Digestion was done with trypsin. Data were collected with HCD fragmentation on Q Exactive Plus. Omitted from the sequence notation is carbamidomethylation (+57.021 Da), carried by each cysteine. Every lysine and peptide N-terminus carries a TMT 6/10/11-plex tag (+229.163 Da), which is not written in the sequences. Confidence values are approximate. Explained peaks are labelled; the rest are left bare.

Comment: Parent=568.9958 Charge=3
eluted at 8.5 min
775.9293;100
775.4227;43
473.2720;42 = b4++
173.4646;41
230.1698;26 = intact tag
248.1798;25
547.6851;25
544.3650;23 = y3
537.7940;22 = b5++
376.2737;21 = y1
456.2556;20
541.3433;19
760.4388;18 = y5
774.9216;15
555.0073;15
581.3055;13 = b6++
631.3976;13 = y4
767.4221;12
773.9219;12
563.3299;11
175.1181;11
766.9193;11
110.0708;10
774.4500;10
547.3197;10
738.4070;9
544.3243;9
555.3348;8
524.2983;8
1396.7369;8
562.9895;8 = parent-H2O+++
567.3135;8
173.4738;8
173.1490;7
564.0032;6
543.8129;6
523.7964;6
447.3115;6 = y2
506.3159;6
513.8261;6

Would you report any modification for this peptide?
No, nothing to report.

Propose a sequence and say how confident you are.
1. EKNDESPAK - 99%

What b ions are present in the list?
b4, b5 and b6.